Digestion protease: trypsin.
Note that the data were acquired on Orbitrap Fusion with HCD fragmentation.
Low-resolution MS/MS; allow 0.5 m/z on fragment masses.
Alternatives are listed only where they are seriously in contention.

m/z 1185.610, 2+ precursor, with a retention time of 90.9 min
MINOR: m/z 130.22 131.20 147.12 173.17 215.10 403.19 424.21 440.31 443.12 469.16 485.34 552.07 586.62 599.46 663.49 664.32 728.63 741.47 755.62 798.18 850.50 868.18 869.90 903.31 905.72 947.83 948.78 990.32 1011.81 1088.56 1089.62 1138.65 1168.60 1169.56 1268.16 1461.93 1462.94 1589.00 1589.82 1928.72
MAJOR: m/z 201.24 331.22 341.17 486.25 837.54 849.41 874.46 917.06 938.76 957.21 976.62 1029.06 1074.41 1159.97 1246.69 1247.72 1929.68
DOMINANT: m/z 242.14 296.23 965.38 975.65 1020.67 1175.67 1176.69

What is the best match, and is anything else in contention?
VTIQPENQTLASITFQNYFR
Posterior probability: 0.99

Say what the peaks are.
173.17,a2
201.24,b2
296.23,b3-H2O
424.21,b4-H2O
485.34,y3
599.46,y4
874.46,y6
965.38,y16²⁺
975.65,y7
976.62,y7+i
1029.06,y17²⁺
1088.56,y8
1175.67,y9
1176.69,p-H2O²⁺
1246.69,y10
1589.00,y13

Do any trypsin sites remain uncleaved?
None.

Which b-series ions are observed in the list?
b2.

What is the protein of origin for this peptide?
Protein translocase subunit SecA (secA, B7KUB4), residues 350 to 369.

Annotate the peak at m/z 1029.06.
That's y17²⁺ at m/z 1029.06, in other words the last 17 residues (QPENQTLASITFQNYFR), charge 2+.